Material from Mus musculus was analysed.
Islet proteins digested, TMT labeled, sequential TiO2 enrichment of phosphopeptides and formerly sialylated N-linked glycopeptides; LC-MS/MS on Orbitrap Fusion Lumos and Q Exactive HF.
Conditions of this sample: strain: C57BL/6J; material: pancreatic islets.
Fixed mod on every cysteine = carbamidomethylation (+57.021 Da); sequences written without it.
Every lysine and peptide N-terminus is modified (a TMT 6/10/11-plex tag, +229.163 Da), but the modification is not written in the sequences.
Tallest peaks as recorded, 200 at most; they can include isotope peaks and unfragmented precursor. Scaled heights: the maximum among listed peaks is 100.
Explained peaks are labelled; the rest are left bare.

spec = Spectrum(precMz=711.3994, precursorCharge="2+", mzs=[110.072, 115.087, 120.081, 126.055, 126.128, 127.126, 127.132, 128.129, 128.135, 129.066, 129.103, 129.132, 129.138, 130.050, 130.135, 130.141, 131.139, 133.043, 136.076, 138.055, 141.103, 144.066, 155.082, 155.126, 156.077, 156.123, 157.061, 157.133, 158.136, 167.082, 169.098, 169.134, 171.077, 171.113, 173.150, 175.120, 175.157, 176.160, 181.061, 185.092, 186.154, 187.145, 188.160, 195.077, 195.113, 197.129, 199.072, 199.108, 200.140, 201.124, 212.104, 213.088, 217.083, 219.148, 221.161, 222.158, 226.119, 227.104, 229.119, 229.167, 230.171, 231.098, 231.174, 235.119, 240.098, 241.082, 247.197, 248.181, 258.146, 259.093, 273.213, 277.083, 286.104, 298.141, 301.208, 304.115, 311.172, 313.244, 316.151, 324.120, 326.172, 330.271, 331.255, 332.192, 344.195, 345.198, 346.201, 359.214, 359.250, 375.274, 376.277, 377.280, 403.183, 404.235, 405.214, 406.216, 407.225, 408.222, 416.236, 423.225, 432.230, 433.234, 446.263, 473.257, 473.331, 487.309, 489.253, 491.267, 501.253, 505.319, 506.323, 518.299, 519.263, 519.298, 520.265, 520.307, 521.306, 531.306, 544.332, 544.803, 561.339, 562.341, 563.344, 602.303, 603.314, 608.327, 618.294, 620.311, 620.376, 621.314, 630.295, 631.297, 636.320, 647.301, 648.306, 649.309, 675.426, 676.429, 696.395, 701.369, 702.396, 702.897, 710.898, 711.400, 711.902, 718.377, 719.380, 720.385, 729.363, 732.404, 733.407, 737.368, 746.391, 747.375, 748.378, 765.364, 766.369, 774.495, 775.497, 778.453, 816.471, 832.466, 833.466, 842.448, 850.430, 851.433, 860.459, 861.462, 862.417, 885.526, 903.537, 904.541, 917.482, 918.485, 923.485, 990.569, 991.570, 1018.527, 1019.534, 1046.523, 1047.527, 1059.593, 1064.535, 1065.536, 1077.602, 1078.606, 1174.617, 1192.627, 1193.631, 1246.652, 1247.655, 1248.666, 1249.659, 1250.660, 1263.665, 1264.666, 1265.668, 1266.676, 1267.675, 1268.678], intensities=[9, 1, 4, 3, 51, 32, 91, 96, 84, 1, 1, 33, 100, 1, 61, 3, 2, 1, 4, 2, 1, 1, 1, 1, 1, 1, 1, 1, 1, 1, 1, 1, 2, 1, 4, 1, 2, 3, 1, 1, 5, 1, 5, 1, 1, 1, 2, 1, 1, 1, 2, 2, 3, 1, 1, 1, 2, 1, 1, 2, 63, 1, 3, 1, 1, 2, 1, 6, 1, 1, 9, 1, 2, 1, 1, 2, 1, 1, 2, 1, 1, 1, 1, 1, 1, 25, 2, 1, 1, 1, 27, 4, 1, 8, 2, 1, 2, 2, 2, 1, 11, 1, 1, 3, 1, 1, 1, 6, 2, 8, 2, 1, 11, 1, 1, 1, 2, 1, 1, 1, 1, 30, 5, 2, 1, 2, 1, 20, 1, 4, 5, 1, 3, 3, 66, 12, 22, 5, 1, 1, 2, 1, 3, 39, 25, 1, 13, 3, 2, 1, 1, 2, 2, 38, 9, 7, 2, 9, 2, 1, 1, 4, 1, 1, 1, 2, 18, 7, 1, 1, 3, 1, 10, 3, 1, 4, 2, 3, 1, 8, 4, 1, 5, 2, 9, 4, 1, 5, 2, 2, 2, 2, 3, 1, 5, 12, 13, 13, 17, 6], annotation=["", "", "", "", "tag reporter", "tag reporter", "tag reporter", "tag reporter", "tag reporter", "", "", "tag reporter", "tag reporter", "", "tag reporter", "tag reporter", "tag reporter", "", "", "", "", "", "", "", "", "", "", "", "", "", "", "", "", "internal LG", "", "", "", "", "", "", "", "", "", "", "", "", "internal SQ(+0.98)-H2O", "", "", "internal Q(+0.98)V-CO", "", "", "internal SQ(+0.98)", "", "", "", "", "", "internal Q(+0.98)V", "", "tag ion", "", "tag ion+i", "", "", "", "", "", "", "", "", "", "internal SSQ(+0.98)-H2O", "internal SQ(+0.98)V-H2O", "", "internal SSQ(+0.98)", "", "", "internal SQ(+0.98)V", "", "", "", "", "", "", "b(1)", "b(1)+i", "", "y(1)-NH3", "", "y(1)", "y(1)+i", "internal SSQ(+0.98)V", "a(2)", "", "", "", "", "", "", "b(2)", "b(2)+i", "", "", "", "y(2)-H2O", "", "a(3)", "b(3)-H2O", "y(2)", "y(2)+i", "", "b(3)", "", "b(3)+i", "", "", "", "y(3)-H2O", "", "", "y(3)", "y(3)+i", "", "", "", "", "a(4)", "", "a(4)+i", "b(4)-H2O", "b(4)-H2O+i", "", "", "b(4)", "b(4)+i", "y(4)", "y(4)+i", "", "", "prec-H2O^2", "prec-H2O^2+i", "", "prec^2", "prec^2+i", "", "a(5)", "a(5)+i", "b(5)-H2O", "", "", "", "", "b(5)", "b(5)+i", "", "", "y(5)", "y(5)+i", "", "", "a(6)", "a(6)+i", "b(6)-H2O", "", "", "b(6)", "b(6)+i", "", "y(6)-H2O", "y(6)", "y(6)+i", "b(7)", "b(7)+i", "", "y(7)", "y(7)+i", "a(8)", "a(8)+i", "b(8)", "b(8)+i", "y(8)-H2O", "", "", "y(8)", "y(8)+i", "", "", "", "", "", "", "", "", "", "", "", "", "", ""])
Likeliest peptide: N(+0.98)SSQ(+0.98)VLGEK
Probability correct: 0.99
Close rivals: nothing close
Modifications: deamidation on N1 and deamidation on Q4 | Theoretical neutral mass: 1420.7815 Da | Mass error: +1.9 ppm | Backbone bonds with an ion: 8 of 8 | Protein: Adhesion G-protein coupled receptor G1 (Adgrg1, Q8K209) | Taxon: Mus musculus | Observed mass: 1420.784 Da | Order not shown by the fragments: none